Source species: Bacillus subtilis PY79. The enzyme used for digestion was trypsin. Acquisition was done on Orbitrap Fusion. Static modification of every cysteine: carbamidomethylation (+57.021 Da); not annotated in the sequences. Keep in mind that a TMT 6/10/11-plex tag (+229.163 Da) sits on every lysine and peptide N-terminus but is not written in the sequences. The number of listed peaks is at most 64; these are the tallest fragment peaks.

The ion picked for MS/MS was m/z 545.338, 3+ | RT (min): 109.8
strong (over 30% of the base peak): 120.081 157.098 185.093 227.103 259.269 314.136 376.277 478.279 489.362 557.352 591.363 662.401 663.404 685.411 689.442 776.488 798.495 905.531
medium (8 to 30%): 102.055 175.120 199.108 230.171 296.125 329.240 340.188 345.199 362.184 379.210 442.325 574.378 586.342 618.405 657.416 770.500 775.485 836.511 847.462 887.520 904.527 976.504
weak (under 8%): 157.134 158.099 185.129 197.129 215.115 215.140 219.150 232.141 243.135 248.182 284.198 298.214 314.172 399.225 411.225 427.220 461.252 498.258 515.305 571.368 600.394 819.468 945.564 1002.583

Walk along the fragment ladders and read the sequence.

With a charge of 3+, the precursor at m/z 545.338 amounts to 1632.992 Da as a neutral molecule.

The y-ion series, read from the C-terminus, with a start of 19.018 (water plus a proton):
y1 376.277: +357.259 = K(+229.16)
y2 489.362: +113.085 = L/I
y3 618.405: +129.043 = E
y4 689.442: +71.037 = A
y5 836.511: +147.069 = F
Last y -> MH+ (whole peptide): 797.49 = an unresolved gap

The b ions, taken from the N-terminus, build up from a proton (1.007):
b1 329.240: +328.233 = V with the terminal +229.16
b2 442.325: +113.085 = L/I
b3 557.352: +115.027 = D
b4 685.411: +128.059 = Q
b5 798.495: +113.084 = L/I
b6 945.564: +147.069 = F

Answer: the peptide is VLDQLFAELK, with calculated mass 1632.986 Da. Caveat: nothing in these steps tells L from I.

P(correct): 0.99
Peak identities: b(4) at 685.411, b(5) at 798.495, y(1) at 376.277, b(3) at 557.352, immonium F at 120.081, y(2) at 489.362, y(4) at 689.442, y(3) at 618.405, intact tag at 230.171, immonium E at 102.055, y(5) at 836.511, a(4) at 657.416, a(5) at 770.500, b(2) at 442.325, b(1) at 329.240, b(6) at 945.564, y(3)-H2O at 600.394, int AEL at 314.172